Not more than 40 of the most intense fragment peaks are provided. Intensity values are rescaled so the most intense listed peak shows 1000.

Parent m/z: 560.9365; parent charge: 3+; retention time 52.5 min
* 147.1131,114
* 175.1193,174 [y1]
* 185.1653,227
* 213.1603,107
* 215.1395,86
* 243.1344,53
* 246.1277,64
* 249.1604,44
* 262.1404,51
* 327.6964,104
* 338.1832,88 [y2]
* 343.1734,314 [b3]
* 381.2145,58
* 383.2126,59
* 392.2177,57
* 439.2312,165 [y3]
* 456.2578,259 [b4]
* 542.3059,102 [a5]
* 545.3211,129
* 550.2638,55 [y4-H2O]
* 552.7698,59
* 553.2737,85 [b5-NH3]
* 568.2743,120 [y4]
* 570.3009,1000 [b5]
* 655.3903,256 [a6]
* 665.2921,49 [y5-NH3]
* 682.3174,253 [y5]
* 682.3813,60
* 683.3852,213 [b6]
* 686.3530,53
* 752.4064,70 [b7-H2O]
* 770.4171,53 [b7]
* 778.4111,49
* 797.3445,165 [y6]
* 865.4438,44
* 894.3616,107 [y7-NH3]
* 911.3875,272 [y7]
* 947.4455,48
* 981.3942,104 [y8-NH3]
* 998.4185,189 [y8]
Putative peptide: RADLNLSNDNETYR (prob. 0.99)
Modified residues: none
Chemical formula: C68H109N23O27
Calculated monoisotopic mass: 1679.7863 Da
Precursor mass error: +0.8 ppm
Explained intensity: 74%
Bond coverage: 11 of 13
Protein: Organic solvent tolerance protein OstA (HMPREF0397_0253, D5RAL8)
Protein positions: 585-598
Taxon: Fusobacterium nucleatum

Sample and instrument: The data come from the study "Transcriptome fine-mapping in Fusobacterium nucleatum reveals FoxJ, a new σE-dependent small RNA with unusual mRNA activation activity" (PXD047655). The sample analysed here came from Fusobacterium nucleatum subsp. nucleatum ATCC 23726. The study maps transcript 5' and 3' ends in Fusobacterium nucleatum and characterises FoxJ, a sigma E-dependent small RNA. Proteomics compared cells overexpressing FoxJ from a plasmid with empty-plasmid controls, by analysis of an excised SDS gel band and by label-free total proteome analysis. Digest: trypsin. Setup: Orbitrap Fusion, HCD.